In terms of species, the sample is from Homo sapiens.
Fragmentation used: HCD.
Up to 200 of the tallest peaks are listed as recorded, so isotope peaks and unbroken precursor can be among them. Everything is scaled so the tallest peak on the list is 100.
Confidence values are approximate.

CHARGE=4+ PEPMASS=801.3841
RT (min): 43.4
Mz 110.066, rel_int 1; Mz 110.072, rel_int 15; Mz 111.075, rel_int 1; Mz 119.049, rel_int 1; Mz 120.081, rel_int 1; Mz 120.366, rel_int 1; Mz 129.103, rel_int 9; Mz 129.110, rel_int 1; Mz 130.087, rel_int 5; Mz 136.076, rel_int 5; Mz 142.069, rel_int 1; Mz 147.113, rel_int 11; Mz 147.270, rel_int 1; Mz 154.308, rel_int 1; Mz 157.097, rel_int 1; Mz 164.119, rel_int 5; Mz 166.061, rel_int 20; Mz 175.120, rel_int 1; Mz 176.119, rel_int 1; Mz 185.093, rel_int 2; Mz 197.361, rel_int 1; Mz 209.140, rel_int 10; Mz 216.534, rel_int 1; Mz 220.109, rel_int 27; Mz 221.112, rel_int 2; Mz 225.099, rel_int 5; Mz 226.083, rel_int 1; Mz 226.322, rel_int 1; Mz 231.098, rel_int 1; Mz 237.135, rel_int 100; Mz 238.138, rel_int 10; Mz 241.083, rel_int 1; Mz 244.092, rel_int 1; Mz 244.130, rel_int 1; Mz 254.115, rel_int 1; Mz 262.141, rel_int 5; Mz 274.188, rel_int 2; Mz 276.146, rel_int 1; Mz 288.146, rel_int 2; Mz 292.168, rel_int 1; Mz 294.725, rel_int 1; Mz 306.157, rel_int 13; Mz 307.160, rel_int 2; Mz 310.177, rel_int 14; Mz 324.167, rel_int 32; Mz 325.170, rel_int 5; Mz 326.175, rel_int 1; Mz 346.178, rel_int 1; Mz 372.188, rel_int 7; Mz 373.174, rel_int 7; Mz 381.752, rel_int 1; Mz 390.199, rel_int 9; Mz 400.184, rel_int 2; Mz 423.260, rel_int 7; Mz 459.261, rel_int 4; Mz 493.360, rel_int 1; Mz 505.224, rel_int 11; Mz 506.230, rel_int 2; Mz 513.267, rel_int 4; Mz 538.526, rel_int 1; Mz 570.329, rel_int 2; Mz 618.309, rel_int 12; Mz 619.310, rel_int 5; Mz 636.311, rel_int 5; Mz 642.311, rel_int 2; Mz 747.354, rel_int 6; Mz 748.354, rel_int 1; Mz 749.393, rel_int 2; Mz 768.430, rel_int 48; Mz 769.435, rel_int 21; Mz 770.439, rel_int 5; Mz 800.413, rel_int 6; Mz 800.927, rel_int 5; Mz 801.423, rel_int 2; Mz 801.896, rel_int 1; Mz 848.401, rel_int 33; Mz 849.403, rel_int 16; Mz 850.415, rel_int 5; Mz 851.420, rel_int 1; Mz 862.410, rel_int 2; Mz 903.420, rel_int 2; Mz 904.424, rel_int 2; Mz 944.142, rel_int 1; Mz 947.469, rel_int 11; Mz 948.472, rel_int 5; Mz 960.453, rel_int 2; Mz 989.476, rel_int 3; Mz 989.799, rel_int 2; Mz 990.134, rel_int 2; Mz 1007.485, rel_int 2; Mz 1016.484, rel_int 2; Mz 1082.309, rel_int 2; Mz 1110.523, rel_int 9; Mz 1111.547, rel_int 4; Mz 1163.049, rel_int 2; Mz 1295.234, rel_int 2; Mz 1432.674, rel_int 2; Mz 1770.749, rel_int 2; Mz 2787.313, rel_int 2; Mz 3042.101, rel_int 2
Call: NGAKGAIDAKVHSPSGALEEC[Carbamidomethyl]YVTEIDQDK, probability 90%
Mods: carbamidomethylation on C21
Mass error: -5.5 ppm
Explained intensity: 40%
Cleavages seen: 9 of 29
From protein: Filamin-A (FLNA, P21333)
Species: Homo sapiens
Order taken from the database: N1-C21
Peak labels:
imm(H)	110.072
imm(H) iso1	111.075
y1-H2O	129.103
y1-NH3	130.087
imm(Y)	136.076
y1	147.113
b3-H2O	225.099
b3-NH3	226.083
y2-H2O	244.130
y2	262.141
internal VHS-H2O	306.157
internal VHS-H2O iso1	307.160
internal VHS	324.167
internal VHS iso1	325.170
internal VHS iso2	326.175
y3-H2O	372.188
y3-NH3	373.174
y3	390.199
y4	505.224
y4 iso1	506.230
y5	618.309
y5 iso1	619.310
y6	747.354
y6 iso1	748.354
y7	848.401
y7 iso1	849.403
b25+++	862.410
y8	947.469
y8 iso1	948.472
y9	1110.523